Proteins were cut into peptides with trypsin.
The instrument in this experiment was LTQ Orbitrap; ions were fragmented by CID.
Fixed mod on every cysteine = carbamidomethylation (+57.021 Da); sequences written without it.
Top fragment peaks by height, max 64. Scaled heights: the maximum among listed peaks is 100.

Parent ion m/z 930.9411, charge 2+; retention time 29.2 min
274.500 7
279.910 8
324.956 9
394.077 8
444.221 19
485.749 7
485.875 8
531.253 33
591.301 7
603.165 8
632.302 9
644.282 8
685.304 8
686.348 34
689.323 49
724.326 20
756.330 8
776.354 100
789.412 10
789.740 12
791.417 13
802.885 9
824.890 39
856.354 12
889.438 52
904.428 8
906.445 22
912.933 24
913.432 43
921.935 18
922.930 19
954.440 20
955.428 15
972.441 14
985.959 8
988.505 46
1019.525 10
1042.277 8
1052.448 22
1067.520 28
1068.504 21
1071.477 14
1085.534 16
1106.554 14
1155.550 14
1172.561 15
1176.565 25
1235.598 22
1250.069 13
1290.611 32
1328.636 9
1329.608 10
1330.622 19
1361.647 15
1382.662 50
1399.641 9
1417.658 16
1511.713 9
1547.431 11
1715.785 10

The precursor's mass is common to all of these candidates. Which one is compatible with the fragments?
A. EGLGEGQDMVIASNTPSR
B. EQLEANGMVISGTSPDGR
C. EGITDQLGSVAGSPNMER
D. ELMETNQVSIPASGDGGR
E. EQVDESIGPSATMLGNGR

The answer is B. Matched b and y ion counts: 0 for A, 15 for B, 1 for C, 0 for D and 2 for E.

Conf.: high
Annotated peaks: 444.22 is y(4) | 531.25 is y(5) | 632.30 is y(6) | 689.32 is y(7) | 776.35 is y(8) | 889.44 is y(9) | 988.51 is y(10) | 1176.57 is y(12) | 1290.61 is y(13) | 1361.65 is y(14) | 972.44 is b(9) | 1085.53 is b(10) | 1172.56 is b(11) | 1330.62 is b(13) | 1417.66 is b(14) | 485.75 is y(10)-H2O 2+ | 724.33 is b(7)-H2O | 856.35 is b(8)-NH3 | 954.44 is b(9)-H2O | 955.43 is b(9)-NH3 | 1067.52 is b(10)-H2O | 1068.50 is b(10)-NH3 | 1155.55 is b(11)-NH3 | 1399.64 is b(14)-H2O | 921.94 is p-H2O 2+